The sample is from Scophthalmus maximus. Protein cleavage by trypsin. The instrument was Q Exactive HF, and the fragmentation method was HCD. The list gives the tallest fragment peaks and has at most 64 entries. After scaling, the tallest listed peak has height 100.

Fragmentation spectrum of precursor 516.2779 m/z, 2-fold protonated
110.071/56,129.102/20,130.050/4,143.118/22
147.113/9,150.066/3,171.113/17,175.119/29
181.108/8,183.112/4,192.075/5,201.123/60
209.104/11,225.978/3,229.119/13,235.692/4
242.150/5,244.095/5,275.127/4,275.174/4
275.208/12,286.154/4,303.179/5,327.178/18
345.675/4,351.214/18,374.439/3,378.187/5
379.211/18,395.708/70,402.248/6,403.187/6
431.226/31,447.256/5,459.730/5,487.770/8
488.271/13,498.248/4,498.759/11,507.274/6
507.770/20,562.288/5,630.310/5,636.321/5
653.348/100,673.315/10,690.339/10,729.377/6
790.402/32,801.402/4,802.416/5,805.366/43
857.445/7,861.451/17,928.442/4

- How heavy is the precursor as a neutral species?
  Take the m/z, subtract 1.00728, multiply what remains by 2, and you get 1030.541 Da.

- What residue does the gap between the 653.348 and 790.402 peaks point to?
  That is a gap of 137.054, so it matches histidine (H) (residue mass 137.059).

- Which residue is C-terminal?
  Residue: arginine (R).

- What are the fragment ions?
  110.07 imm. H, 143.12 a2, 171.11 b2, 175.12 y1, 181.11 int(AH-CO), 209.10 int(AH), 242.15 b3, 275.13 int(HH), 286.15 y2-NH3, 303.18 y2, 327.18 y5 2+, 351.21 a4, 379.21 b4, 395.71 y6 2+, 402.25 y3, 431.23 y7 2+, 487.77 y8 2+, 507.27 parent-H2O 2+, 507.77 parent-NH3 2+, 630.31 b6, 636.32 y5-NH3, 653.35 y5, 729.38 b7, 790.40 y6, 857.45 b8, 861.45 y7

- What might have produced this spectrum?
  {"GLAHHNVQR": "almost certain, 99%"}
Probably mixed in: DLDQDGDKK (2+, m/z 517.24): 147.11 y1, 229.12 b2, 275.21 y2, 447.26 y4, 562.29 y5, 690.34 y6, 805.37 y7